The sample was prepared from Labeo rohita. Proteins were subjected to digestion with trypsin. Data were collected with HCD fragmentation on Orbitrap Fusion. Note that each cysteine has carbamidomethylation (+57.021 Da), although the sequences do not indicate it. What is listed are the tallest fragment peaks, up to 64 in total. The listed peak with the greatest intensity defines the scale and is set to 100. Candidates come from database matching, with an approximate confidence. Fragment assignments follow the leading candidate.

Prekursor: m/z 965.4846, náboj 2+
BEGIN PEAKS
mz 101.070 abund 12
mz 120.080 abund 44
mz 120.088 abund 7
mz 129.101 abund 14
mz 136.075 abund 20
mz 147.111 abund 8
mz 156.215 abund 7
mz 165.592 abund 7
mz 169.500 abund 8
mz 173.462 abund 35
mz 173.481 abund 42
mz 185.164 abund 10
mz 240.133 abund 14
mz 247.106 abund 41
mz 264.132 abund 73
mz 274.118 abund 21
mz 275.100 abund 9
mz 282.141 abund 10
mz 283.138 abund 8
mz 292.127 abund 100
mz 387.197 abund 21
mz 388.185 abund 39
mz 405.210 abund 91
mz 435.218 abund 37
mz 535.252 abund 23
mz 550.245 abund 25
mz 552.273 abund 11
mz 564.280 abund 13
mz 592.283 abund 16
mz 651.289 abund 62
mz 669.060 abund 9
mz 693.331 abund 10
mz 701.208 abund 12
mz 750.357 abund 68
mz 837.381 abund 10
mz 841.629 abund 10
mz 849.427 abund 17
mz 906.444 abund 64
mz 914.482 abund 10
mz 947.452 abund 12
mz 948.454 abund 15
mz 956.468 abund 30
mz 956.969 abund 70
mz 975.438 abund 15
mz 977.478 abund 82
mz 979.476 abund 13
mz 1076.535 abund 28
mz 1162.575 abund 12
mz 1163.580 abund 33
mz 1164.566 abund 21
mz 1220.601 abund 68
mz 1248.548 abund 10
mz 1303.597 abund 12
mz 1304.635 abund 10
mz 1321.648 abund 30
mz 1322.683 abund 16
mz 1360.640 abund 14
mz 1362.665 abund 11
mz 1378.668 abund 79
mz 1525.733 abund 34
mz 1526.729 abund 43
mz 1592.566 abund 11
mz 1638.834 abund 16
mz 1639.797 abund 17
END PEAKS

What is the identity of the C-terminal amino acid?
K (lysine).

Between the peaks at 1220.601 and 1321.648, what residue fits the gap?
The two peaks differ by 101.047; this matches threonine (T), residue mass 101.048.

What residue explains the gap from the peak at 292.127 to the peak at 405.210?
The interval measures 113.083 and matches leucine or isoleucine (L/I), residue mass 113.084.

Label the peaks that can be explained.
147.11: y1 +K, 435.22: y4 +SNS, 550.25: y5 +D, 651.29: y6 +T, 750.36: y7 +V, 849.43: y8 +V, 906.44: y9 +G, 977.48: y10 +A, 1163.58: y12 +SV, 1220.60: y13 +G, 1321.65: y14 +T, 1378.67: y15 +G, 1525.73: y16 +F, 292.13: b2 +QY, 405.21: b3 +L, 552.27: b4 +F, 129.10: y1-H2O, 274.12: b2-H2O, 275.10: b2-NH3, 387.20: b3-H2O, 388.19: b3-NH3, 535.25: b4-NH3, 1162.58: b12-H2O, 101.07: a1, 264.13: a2, 956.47: precursor-H2O++, 956.97: precursor-NH3++, 120.08: immonium F, 136.08: immonium Y, 1526.73: y16 isotope

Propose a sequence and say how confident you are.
{"QYLFGTGSVAGVVTDSNSK": "99%"}

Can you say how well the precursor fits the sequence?
Calc. m/z 965.4813, error +3.5 ppm.

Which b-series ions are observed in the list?
b2, b3 and b4.

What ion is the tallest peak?
The annotation at m/z 292.127 is b2, which stands for the first 2 residues (QY), charge 1+.

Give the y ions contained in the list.
y1, y4, y5, y6, y7, y8, y9, y10, y12, y13, y14, y15 and y16.